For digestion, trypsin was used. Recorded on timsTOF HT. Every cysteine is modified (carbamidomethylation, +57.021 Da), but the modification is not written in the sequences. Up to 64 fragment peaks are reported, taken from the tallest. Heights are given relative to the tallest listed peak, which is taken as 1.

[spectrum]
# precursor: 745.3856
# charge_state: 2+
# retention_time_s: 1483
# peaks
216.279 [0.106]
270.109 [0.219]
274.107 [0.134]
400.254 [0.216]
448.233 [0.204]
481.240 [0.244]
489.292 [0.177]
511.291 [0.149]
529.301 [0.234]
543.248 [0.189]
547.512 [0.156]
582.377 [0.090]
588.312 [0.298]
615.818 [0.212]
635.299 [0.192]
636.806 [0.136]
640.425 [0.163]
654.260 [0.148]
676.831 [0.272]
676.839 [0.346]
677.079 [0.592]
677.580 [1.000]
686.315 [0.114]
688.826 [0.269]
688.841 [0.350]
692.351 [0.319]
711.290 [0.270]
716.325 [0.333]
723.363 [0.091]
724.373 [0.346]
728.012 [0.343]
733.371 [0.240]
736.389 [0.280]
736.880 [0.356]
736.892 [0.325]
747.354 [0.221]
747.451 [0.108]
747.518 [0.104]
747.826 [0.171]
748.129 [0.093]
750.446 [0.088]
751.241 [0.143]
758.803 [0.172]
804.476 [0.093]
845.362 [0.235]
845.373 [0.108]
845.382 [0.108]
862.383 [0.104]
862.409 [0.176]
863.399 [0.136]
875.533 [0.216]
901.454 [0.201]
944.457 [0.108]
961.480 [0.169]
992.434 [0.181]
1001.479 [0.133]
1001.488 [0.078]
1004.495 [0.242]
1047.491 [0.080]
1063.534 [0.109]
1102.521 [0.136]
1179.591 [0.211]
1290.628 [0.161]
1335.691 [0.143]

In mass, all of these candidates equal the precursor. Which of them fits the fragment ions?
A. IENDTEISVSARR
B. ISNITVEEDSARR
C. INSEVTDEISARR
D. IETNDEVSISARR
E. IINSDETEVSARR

B, peptide ISNITVEEDSARR.

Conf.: secure
Explained peaks: 274.107 int(DSA); 481.240 y8 2+; 489.292 y4; 511.291 b5-H2O; 529.301 b5; 588.312 y10 2+; 636.806 y11-NH3 2+; 688.841 y12 2+; 716.325 y6-NH3; 733.371 y6; 736.389 precursor-H2O 2+; 736.880 precursor-NH3 2+; 736.892 precursor-H2O 2+ iso1; 845.373 y7-NH3; 862.409 y7; 944.457 y8-NH3; 961.480 y8; 1001.479 b9